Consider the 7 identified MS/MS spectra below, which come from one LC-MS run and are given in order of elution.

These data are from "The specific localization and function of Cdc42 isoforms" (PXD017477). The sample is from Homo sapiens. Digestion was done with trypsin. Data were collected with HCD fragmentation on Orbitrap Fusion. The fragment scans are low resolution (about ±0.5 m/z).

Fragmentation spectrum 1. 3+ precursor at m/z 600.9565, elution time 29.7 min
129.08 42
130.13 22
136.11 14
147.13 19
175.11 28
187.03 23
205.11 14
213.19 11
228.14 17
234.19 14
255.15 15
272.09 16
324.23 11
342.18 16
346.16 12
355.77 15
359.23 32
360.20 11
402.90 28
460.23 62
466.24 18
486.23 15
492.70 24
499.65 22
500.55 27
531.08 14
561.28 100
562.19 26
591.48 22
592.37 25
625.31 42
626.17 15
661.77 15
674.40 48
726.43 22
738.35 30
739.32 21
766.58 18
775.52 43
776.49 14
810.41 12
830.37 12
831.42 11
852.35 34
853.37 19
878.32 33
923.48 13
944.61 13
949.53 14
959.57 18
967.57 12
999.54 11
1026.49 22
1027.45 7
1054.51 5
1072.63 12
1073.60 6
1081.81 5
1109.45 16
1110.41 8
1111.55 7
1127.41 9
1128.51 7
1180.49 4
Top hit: AAHTEDINACTLTTSPR
Posterior probability: 90%
Assignments:
129.08 42 ?
130.13 22 ?
136.11 14 ?
147.13 19 ?
175.11 28 y1
187.03 23 ?
205.11 14 ?
213.19 11 ?
228.14 17 ?
234.19 14 ?
255.15 15 y2-NH3
272.09 16 y2
324.23 11 ?
342.18 16 y3-NH3
346.16 12 ?
355.77 15 ?
359.23 32 y3
360.20 11 y3 13C
402.90 28 ?
460.23 62 y4
466.24 18 y9-H2O^2
486.23 15 ?
492.70 24 ?
499.65 22 ?
500.55 27 ?
531.08 14 ?
561.28 100 y5
562.19 26 y5 13C
591.48 22 ?
592.37 25 ?
625.31 42 b6
626.17 15 b6 13C
661.77 15 ?
674.40 48 y6
726.43 22 ?
738.35 30 b7
739.32 21 ?
766.58 18 ?
775.52 43 y7
776.49 14 y7 13C
810.41 12 ?
830.37 12 y15^2
831.42 11 ?
852.35 34 b8
853.37 19 b8 13C
878.32 33 y8
923.48 13 b9
944.61 13 ?
949.53 14 y9
959.57 18 ?
967.57 12 ?
999.54 11 ?
1026.49 22 b10
1027.45 7 b10 13C
1054.51 5 ?
1072.63 12 ?
1073.60 6 ?
1081.81 5 ?
1109.45 16 b11-H2O
1110.41 8 b11-H2O 13C
1111.55 7 ?
1127.41 9 b11
1128.51 7 b11 13C
1180.49 4 ?

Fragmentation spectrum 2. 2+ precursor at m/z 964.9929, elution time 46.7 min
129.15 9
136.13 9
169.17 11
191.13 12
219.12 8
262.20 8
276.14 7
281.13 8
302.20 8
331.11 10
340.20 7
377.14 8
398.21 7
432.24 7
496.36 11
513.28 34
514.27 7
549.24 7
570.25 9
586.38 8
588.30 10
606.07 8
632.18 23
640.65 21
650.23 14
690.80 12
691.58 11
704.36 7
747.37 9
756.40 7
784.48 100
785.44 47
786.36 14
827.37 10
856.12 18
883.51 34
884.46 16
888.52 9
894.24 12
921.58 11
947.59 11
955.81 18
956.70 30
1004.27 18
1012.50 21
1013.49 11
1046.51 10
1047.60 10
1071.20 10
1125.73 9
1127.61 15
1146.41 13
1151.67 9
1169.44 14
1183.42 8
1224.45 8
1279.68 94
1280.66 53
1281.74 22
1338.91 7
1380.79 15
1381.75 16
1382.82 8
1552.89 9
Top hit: SMGTGDTPGLEVPSSPLRK
Posterior probability: 99%
Assignments:
129.15 9 y1-H2O
136.13 9 ?
169.17 11 ?
191.13 12 a2
219.12 8 b2
262.20 8 ?
276.14 7 b3
281.13 8 ?
302.20 8 ?
331.11 10 ?
340.20 7 ?
377.14 8 b4
398.21 7 y3-H2O
432.24 7 ?
496.36 11 y4-NH3
513.28 34 y4
514.27 7 y4 13C
549.24 7 b6
570.25 9 ?
586.38 8 ?
588.30 10 ?
606.07 8 ?
632.18 23 b7-H2O
640.65 21 y12^2
650.23 14 b7
690.80 12 y13^2
691.58 11 ?
704.36 7 ?
747.37 9 b8
756.40 7 ?
784.48 100 y7
785.44 47 y7 13C
786.36 14 ?
827.37 10 y16^2
856.12 18 y17^2
883.51 34 y8
884.46 16 y8 13C
888.52 9 ?
894.24 12 ?
921.58 11 y18^2
947.59 11 ?
955.81 18 precursor-H2O^2
956.70 30 ?
1004.27 18 ?
1012.50 21 y9
1013.49 11 y9 13C
1046.51 10 b11
1047.60 10 ?
1071.20 10 ?
1125.73 9 y10
1127.61 15 ?
1146.41 13 ?
1151.67 9 ?
1169.44 14 ?
1183.42 8 ?
1224.45 8 b13-H2O
1279.68 94 y12
1280.66 53 y12 13C
1281.74 22 ?
1338.91 7 ?
1380.79 15 y13
1381.75 16 y13 13C
1382.82 8 ?
1552.89 9 y15

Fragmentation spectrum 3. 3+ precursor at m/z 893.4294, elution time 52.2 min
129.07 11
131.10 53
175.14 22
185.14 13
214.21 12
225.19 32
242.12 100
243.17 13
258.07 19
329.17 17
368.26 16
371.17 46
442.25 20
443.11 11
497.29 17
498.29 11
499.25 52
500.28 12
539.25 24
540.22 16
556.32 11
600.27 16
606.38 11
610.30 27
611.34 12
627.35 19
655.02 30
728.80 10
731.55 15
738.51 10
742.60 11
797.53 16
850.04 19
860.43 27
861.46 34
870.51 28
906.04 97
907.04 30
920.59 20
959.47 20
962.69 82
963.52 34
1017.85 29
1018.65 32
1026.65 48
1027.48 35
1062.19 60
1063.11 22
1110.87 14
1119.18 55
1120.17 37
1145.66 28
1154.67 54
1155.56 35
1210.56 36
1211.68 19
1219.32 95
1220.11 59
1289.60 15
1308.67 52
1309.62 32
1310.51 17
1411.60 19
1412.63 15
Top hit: LQEANAQLAEQACPHDVEMTPVQR
Posterior probability: 90%
Assignments:
129.07 11 ?
131.10 53 ?
175.14 22 y1
185.14 13 ?
214.21 12 a2
225.19 32 ?
242.12 100 b2
243.17 13 ?
258.07 19 ?
329.17 17 ?
368.26 16 ?
371.17 46 b3
442.25 20 b4
443.11 11 ?
497.29 17 ?
498.29 11 ?
499.25 52 y4
500.28 12 y4 13C
539.25 24 b5-NH3
540.22 16 ?
556.32 11 b5
600.27 16 y5
606.38 11 y10^2
610.30 27 b6-NH3
611.34 12 b6-NH3 13C
627.35 19 b6
655.02 30 y11^2
728.80 10 ?
731.55 15 y6
738.51 10 ?
742.60 11 ?
797.53 16 ?
850.04 19 ?
860.43 27 y7
861.46 34 ?
870.51 28 y15^2
906.04 97 y16^2
907.04 30 ?
920.59 20 ?
959.47 20 y8
962.69 82 y17^2
963.52 34 ?
1017.85 29 ?
1018.65 32 ?
1026.65 48 y18^2
1027.48 35 ?
1062.19 60 y19^2
1063.11 22 ?
1110.87 14 ?
1119.18 55 y20^2
1120.17 37 ?
1145.66 28 y21-H2O^2
1154.67 54 y21^2
1155.56 35 ?
1210.56 36 ?
1211.68 19 ?
1219.32 95 y22^2
1220.11 59 ?
1289.60 15 ?
1308.67 52 y11
1309.62 32 y11 13C
1310.51 17 ?
1411.60 19 y12
1412.63 15 y12 13C

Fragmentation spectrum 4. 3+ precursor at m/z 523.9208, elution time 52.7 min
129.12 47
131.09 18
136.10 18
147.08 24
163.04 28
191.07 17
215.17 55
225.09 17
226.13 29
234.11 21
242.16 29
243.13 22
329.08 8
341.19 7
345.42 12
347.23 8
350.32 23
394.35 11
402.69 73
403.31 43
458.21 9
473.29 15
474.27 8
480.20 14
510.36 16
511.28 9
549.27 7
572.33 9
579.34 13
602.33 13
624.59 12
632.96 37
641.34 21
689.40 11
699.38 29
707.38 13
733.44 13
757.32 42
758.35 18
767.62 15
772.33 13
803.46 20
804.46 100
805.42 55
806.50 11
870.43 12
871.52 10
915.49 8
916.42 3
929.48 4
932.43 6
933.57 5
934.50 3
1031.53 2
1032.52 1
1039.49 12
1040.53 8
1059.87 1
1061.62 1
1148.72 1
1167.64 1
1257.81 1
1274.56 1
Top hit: SCDPKGPLMMYISK
Posterior probability: 90%
Assignments:
129.12 47 y1-H2O
131.09 18 ?
136.10 18 Y immonium
147.08 24 y1
163.04 28 a2
191.07 17 b2
215.17 55 ?
225.09 17 ?
226.13 29 ?
234.11 21 y2
242.16 29 ?
243.13 22 ?
329.08 8 y3-H2O
341.19 7 ?
345.42 12 ?
347.23 8 y3
350.32 23 ?
394.35 11 ?
402.69 73 ?
403.31 43 b4
458.21 9 ?
473.29 15 ?
474.27 8 ?
480.20 14 ?
510.36 16 y4
511.28 9 ?
549.27 7 ?
572.33 9 ?
579.34 13 ?
602.33 13 ?
624.59 12 ?
632.96 37 y11^2
641.34 21 y5
689.40 11 ?
699.38 29 ?
707.38 13 ?
733.44 13 ?
757.32 42 ?
758.35 18 ?
767.62 15 ?
772.33 13 y6
803.46 20 ?
804.46 100 ?
805.42 55 ?
806.50 11 ?
870.43 12 ?
871.52 10 ?
915.49 8 ?
916.42 3 ?
929.48 4 b9
932.43 6 ?
933.57 5 ?
934.50 3 ?
1031.53 2 ?
1032.52 1 ?
1039.49 12 y9
1040.53 8 y9 13C
1059.87 1 ?
1061.62 1 ?
1148.72 1 ?
1167.64 1 y10
1257.81 1 ?
1274.56 1 ?

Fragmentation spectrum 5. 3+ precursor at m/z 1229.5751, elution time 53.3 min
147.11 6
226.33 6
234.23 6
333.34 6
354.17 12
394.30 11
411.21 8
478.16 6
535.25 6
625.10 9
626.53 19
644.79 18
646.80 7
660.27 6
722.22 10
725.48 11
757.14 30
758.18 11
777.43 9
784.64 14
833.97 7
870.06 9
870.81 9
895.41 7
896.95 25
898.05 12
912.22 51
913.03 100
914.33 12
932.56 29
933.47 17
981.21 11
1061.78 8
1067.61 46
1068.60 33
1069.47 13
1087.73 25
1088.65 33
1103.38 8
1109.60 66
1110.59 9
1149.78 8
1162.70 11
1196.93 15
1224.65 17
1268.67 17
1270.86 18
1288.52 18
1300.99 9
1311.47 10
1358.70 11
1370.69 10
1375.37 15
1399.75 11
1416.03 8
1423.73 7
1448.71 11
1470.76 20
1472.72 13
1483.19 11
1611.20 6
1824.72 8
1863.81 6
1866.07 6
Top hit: APGGAGPSEPEHPATNPPGAAPPACADSDPGASEPGLLAR
Posterior probability: 90%
Assignments:
147.11 6 ?
226.33 6 b3
234.23 6 ?
333.34 6 ?
354.17 12 b5
394.30 11 ?
411.21 8 b6
478.16 6 ?
535.25 6 ?
625.10 9 ?
626.53 19 y6
644.79 18 ?
646.80 7 ?
660.27 6 ?
722.22 10 ?
725.48 11 ?
757.14 30 ?
758.18 11 ?
777.43 9 ?
784.64 14 b17^2
833.97 7 ?
870.06 9 ?
870.81 9 ?
895.41 7 y9-H2O
896.95 25 b20^2
898.05 12 ?
912.22 51 ?
913.03 100 ?
914.33 12 ?
932.56 29 b21^2 or b11-H2O
933.47 17 ?
981.21 11 b22^2
1061.78 8 ?
1067.61 46 y11
1068.60 33 y11 13C
1069.47 13 ?
1087.73 25 b12
1088.65 33 ?
1103.38 8 ?
1109.60 66 ?
1110.59 9 ?
1149.78 8 ?
1162.70 11 ?
1196.93 15 ?
1224.65 17 ?
1268.67 17 ?
1270.86 18 ?
1288.52 18 ?
1300.99 9 y28^2
1311.47 10 ?
1358.70 11 ?
1370.69 10 ?
1375.37 15 ?
1399.75 11 ?
1416.03 8 ?
1423.73 7 ?
1448.71 11 ?
1470.76 20 b16
1472.72 13 ?
1483.19 11 ?
1611.20 6 ?
1824.72 8 ?
1863.81 6 b21
1866.07 6 ?

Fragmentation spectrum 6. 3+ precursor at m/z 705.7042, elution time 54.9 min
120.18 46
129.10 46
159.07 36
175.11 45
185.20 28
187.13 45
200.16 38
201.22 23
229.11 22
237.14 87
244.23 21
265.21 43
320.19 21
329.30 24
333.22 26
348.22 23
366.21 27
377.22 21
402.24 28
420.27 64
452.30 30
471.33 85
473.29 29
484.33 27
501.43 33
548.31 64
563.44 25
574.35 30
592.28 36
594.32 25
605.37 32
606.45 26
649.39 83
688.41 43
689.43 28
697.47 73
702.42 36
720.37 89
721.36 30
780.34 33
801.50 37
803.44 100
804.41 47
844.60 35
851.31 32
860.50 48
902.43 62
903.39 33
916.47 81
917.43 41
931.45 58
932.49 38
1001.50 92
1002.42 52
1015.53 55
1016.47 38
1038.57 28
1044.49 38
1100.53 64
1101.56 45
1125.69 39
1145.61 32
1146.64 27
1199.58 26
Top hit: RLTQNADCVVVLDNTALNR
Posterior probability: 90%
Assignments:
120.18 46 ?
129.10 46 a1
159.07 36 ?
175.11 45 y1
185.20 28 ?
187.13 45 ?
200.16 38 ?
201.22 23 ?
229.11 22 ?
237.14 87 y4^2
244.23 21 ?
265.21 43 ?
320.19 21 ?
329.30 24 ?
333.22 26 ?
348.22 23 ?
366.21 27 ?
377.22 21 ?
402.24 28 y3
420.27 64 ?
452.30 30 ?
471.33 85 ?
473.29 29 y4
484.33 27 ?
501.43 33 b9^2
548.31 64 ?
563.44 25 ?
574.35 30 y5
592.28 36 ?
594.32 25 ?
605.37 32 ?
606.45 26 ?
649.39 83 ?
688.41 43 y6
689.43 28 ?
697.47 73 ?
702.42 36 ?
720.37 89 ?
721.36 30 ?
780.34 33 ?
801.50 37 ?
803.44 100 y7
804.41 47 y7 13C
844.60 35 ?
851.31 32 ?
860.50 48 ?
902.43 62 b8
903.39 33 b8 13C
916.47 81 y8
917.43 41 y8 13C
931.45 58 ?
932.49 38 ?
1001.50 92 b9
1002.42 52 b9 13C
1015.53 55 y9
1016.47 38 y9 13C
1038.57 28 ?
1044.49 38 ?
1100.53 64 b10
1101.56 45 b10 13C
1125.69 39 ?
1145.61 32 ?
1146.64 27 ?
1199.58 26 b11

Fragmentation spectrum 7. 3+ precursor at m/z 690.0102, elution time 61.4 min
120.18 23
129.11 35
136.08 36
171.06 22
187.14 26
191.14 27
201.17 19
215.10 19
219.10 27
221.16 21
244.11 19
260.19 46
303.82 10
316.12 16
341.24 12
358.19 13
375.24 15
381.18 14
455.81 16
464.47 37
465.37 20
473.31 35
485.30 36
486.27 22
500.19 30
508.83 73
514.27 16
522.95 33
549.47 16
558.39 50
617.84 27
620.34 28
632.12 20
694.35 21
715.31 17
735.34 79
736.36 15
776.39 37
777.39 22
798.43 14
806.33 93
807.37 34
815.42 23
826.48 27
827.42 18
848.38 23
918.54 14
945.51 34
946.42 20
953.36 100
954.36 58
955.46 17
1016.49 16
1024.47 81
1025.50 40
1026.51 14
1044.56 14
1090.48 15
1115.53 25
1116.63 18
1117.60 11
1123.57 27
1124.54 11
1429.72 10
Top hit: DKHPPELQVAFADCAADIK
Posterior probability: 90%
Assignments:
120.18 23 F immonium
129.11 35 y1-H2O
136.08 36 ?
171.06 22 ?
187.14 26 ?
191.14 27 b3^2
201.17 19 ?
215.10 19 ?
219.10 27 ?
221.16 21 ?
244.11 19 b2
260.19 46 y2
303.82 10 ?
316.12 16 ?
341.24 12 ?
358.19 13 y3-NH3
375.24 15 y3
381.18 14 b3
455.81 16 ?
464.47 37 ?
465.37 20 ?
473.31 35 b8^2
485.30 36 ?
486.27 22 ?
500.19 30 ?
508.83 73 ?
514.27 16 b9-NH3^2 or b9-H2O^2
522.95 33 b9^2
549.47 16 b10-H2O^2
558.39 50 b10^2
617.84 27 ?
620.34 28 y6
632.12 20 b11^2
694.35 21 ?
715.31 17 ?
735.34 79 y7
736.36 15 y7 13C
776.39 37 b14^2
777.39 22 ?
798.43 14 ?
806.33 93 y8
807.37 34 y8 13C
815.42 23 ?
826.48 27 ?
827.42 18 ?
848.38 23 ?
918.54 14 ?
945.51 34 b8
946.42 20 b8 13C
953.36 100 y9
954.36 58 y9 13C
955.46 17 ?
1016.49 16 ?
1024.47 81 y10
1025.50 40 y10 13C
1026.51 14 ?
1044.56 14 b9
1090.48 15 ?
1115.53 25 b10
1116.63 18 b10 13C
1117.60 11 ?
1123.57 27 y11
1124.54 11 y11 13C
1429.72 10 ?